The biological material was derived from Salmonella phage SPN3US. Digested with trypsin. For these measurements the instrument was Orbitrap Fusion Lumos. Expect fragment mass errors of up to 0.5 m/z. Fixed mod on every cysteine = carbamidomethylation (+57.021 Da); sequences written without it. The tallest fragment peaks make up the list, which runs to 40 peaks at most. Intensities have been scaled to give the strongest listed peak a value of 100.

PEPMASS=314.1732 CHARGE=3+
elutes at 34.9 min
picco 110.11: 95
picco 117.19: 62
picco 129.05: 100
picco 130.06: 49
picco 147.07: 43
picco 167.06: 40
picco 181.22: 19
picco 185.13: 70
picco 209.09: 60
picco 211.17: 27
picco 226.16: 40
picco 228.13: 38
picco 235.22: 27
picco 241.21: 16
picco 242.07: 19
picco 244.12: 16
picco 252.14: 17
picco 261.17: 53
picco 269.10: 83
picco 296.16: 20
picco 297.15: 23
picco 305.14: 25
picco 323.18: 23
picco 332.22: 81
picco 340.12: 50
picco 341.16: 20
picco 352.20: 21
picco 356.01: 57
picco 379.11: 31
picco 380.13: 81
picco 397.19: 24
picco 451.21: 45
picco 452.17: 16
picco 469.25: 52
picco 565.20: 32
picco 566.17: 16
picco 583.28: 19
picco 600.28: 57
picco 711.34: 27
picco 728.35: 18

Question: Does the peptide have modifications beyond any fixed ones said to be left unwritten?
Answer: No reportable modification.

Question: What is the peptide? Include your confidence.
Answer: IVQMHANK - very high, 99%

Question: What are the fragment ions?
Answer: 110.11 -> immonium H, 332.22 -> y3+, 185.13 -> a2+, 600.28 -> y5+, 261.17 -> y2+, 469.25 -> y4+, 147.07 -> y1+, 235.22 -> y4++, 711.34 -> y6-NH3+, 305.14 -> b5++, 323.18 -> b3-H2O+, 296.16 -> b5-H2O++, 583.28 -> y5-NH3+, 728.35 -> y6+, 244.12 -> y2-NH3+

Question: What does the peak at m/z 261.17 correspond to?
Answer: That's y2+ at m/z 261.17, in other words the last 2 residues (NK), charge 1+.

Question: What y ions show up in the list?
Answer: y1, y2, y3, y4, y5 and y6.

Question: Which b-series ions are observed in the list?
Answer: b5.

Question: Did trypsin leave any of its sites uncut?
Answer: None were missed.